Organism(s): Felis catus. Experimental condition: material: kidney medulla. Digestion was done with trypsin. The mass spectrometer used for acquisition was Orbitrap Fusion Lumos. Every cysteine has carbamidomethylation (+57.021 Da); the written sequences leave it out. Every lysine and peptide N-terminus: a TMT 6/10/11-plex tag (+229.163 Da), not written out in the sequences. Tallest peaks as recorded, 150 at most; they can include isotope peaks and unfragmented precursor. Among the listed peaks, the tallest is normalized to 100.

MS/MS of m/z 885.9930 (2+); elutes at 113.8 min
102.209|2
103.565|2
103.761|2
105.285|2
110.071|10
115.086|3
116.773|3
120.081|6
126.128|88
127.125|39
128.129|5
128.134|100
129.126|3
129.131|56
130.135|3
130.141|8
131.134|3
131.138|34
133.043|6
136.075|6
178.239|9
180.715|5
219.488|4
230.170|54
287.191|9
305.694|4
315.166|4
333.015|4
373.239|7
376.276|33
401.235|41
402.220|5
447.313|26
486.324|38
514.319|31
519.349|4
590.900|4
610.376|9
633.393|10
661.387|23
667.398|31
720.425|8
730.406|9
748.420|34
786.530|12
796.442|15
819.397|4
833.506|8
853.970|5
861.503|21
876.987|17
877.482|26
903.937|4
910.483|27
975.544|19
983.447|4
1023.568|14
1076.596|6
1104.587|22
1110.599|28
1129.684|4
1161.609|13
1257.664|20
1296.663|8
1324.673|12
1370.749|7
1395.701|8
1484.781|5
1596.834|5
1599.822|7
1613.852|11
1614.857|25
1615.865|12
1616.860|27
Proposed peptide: GNIFSLNEGYAK
How sure: 99%
Not ruled out: none found
Modifications: only the fixed ones | Precursor mass error: -0.2 ppm | Explained intensity: 83% | Backbone bonds with an ion: 11 of 11 | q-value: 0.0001 | Protein's organism: Felis catus | Measured neutral mass: 1769.971 Da
Annotation: 120.081 Imm-F | 126.128 tag reporter | 127.125 tag reporter | 128.129 tag reporter | 128.134 tag reporter | 129.126 tag reporter | 129.131 tag reporter | 130.135 tag reporter | 130.141 tag reporter | 131.134 tag reporter | 131.138 tag reporter | 136.075 Imm-Y | 230.170 cleaved tag | 287.191 b1 | 315.166 int. SLN | 373.239 a2 | 376.276 y1 | 401.235 b2 | 447.313 y2 | 486.324 a3 | 514.319 b3 | 610.376 y3 | 633.393 a4 | 661.387 b4 | 667.398 y4 | 720.425 a5 | 730.406 b5-H2O | 748.420 b5 | 796.442 y5 | 833.506 a6 | 861.503 b6 | 876.987 precursor-H2O^2 | 877.482 precursor-NH3^2 | 910.483 y6 | 975.544 b7 | 1023.568 y7 | 1076.596 a8 | 1104.587 b8 | 1110.599 y8 | 1161.609 b9 | 1257.664 y9 | 1324.673 b10 | 1370.749 y10 | 1395.701 b11 | 1484.781 y11